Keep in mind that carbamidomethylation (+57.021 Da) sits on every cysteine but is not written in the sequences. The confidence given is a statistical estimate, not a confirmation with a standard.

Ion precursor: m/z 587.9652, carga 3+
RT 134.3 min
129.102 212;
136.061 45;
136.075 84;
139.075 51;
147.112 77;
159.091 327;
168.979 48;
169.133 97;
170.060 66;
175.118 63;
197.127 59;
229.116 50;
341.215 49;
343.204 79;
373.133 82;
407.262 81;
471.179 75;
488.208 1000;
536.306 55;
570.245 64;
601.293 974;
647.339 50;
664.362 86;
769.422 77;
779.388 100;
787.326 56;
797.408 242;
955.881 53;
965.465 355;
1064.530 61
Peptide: RTDDIPVWDQEFLK
How sure: very strong
PTMs: none
Theoretical neutral mass: 1760.8733 Da
Error: +0.2 ppm
Backbone bonds with an ion: 9 of 13
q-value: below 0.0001
Assignments: 488.208 is b4, 601.293 is b5, 965.465 is y7, 159.091 is immonium W, 797.408 is b7, 129.102 is y1-H2O, 779.388 is y6, 169.133 is int. PV-CO, 664.362 is y5, 373.133 is int. DQE, 407.262 is y3, 147.112 is y1, 471.179 is b4-NH3, 1064.530 is y8, 197.127 is int. PV, 536.306 is y4, 647.339 is y5-NH3, 229.116 is int. DI

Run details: Species listed for the study: Macaca mulatta and Rattus norvegicus. Sample details: material: dorsolateral prefrontal cortex; time: 7 years of age; age group: young; extract: heat-stable fraction, total lysate (unenriched). Protease used: trypsin. The instrument used was Q Exactive.